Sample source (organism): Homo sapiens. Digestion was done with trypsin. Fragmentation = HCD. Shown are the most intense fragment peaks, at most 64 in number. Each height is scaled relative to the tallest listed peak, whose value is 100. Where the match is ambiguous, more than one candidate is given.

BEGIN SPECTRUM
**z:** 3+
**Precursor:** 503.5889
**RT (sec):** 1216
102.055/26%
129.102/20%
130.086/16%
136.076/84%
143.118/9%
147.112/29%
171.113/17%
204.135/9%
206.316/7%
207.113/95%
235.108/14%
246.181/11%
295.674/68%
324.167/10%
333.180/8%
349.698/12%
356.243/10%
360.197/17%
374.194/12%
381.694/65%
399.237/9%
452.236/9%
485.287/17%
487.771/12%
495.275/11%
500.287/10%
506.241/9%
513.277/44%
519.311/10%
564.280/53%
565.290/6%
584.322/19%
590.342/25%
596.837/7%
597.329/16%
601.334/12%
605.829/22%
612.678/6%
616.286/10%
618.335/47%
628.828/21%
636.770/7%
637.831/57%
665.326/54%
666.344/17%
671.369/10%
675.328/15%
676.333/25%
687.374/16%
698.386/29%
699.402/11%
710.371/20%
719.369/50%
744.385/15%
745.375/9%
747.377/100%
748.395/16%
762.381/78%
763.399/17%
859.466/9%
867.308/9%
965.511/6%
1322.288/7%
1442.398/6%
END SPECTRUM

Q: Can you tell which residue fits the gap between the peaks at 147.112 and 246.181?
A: The peaks are 99.069 apart, matching valine (V) with residue mass 99.068.

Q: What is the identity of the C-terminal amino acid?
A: Lysine (K)

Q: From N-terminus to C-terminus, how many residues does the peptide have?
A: 14 residues in total.

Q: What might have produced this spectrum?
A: AYGRGIEPTGNM[Oxidation]VK
Match probability: 99%

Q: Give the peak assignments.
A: y1 at 147.112; y2 at 246.181; y5 at 564.280; y6 at 665.326; y7 at 762.381; y7^2 at 381.694; y12^2 at 637.831; y13^2 at 719.369; b2 at 235.108; b6 at 618.335; b7 at 747.377; b7^2 at 374.194; y1-H2O at 129.102; y1-NH3 at 130.086; y6-CH4SO at 601.334; y6-H2O^2 at 324.167; y7-CH4SO at 698.386; y7-CH4SO^2 at 349.698; y12-CH4SO^2 at 605.829; y12-H2O^2 at 628.828; a2 at 207.113; a6 at 590.342; internal GI-CO at 143.118; internal GI at 171.113; imm E at 102.055; imm Y at 136.076